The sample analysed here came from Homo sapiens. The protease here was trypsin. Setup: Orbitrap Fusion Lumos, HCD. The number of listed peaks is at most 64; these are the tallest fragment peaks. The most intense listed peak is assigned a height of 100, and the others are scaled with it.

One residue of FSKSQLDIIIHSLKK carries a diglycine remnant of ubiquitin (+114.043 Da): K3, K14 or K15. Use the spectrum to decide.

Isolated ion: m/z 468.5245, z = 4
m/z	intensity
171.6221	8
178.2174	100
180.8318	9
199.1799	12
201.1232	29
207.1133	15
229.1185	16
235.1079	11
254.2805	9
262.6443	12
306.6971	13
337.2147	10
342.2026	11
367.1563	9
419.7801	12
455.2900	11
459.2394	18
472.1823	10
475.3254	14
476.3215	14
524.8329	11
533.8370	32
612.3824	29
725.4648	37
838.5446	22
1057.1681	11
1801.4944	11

Localization to K3 is in line with y9^2 at 533.8370, y5 at 612.3824 and y6 at 725.4648; localization to K14 is not. The observation of y9^2 at 533.8370, y5 at 612.3824 and y6 at 725.4648 is consistent with K3 and inconsistent with K15. The modification resides on K3; written in full, FSK[GG]SQLDIIIHSLKK.

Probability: 99%
Peak annotations:
201.12	int. SL
207.11	a2
229.12	int. LD
235.11	b2
306.70	y5^2
342.20	int. LDI
419.78	y7^2
455.29	int. LDII
459.24	b3-H2O
475.33	y4
476.32	y8^2
524.83	y9-H2O^2
533.84	y9^2
612.38	y5
725.46	y6
838.54	y7